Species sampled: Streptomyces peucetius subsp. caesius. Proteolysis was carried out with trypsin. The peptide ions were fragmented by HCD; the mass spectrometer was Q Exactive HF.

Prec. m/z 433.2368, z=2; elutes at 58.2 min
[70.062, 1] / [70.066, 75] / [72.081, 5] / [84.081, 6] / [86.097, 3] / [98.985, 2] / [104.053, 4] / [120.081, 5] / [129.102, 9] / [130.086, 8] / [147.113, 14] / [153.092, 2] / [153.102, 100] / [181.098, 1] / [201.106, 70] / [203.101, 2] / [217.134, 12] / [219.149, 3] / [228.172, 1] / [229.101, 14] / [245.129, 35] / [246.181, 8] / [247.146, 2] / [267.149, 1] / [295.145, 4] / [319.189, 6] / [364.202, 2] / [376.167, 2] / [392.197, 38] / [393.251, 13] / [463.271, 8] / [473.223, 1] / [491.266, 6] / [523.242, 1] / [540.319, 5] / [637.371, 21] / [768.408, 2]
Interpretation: PMPFFVK
Probability correct: 0.99
Modified residues: none
Precursor error: +2.6 ppm
Intensity explained: 76%
Cleavages seen: 6 of 6
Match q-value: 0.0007
Neutral mass: 864.459 Da
Termini: one end was not made by the enzyme
Stretches of unproven order: none
Peak assignments: 147.113 (y1 +K) | 246.181 (y2 +V) | 393.251 (y3 +F) | 540.319 (y4 +F) | 637.371 (y5 +P) | 319.189 (y5²⁺) | 768.408 (y6 +M) | 229.101 (b2 +PM) | 473.223 (b4 +PF) | 129.102 (y1-H2O) | 130.086 (y1-NH3) | 228.172 (y2-H2O) | 201.106 (a2) | 217.134 (PF-CO internal) | 219.149 (FV-CO internal) | 245.129 (PF internal) | 247.146 (FV internal) | 267.149 (FF-CO internal) | 295.145 (FF internal) | 376.167 (MPF internal) | 392.197 (PFF internal) | 491.266 (PFFV internal) | 523.242 (MPFF internal) | 70.066 (imm P) | 72.081 (imm V) | 84.081 (imm K-NH3) | 104.053 (imm M) | 120.081 (imm F)